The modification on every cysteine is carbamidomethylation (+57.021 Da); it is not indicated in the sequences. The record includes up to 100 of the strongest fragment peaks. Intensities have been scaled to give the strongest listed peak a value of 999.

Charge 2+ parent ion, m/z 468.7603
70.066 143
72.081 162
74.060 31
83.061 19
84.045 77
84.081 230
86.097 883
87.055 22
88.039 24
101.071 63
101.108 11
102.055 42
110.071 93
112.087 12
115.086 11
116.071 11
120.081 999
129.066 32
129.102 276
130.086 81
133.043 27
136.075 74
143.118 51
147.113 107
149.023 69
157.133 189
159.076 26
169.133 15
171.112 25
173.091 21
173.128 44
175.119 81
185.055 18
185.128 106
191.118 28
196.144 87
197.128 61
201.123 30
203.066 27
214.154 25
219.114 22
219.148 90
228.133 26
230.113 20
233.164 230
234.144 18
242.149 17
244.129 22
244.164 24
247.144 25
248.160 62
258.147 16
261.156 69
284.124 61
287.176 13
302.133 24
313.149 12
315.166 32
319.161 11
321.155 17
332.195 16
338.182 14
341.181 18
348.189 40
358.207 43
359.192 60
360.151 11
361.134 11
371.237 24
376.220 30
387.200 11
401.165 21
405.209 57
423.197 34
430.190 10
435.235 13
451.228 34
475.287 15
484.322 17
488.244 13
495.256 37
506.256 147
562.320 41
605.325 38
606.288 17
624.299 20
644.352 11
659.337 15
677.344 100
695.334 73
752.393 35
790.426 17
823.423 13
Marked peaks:
ion	m/z
immonium V	72.081
immonium T	74.060
immonium K-NH3	84.081
immonium L/I	86.097
immonium N	87.055
immonium K	101.108
immonium F	120.081
y1-H2O	129.102
y1-NH3	130.086
y1	147.113
a2	157.133
int(TG)	159.076
int(VT-CO)	173.128
b2	185.128
int(AF-CO)	191.118
int(VT)	201.123
int(AF)	219.114
int(FV-CO)	219.148
y2-NH3	244.129
int(FV)	247.144
int(VTG)	258.147
y2	261.156
b3	332.195
y3	348.189
int(TGSN)	360.151
y4-H2O	387.200
y4	405.209
y5-H2O	488.244
y5	506.256
y6	605.325
y7	752.393
y8	823.423
Plausible peptides:
1. LAFVTGSNK (99%)
PTMs: none; Chemical formula: C42H69N11O13; Precursor mass error: -1.7 ppm; Share of listed intensity explained: 62%; Order taken from the database: none
Probably co-isolated: FLDSVQTK/2 at m/z 469.25, with y2 248.160, y3 376.220, y4 475.287, y5 562.320, y6 677.344, y7 790.426

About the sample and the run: Organism: Schistosoma mansoni. Experimental condition: material: male head; time: adult, 45 days after mouse infection; sex: male. Cleavage enzyme: trypsin.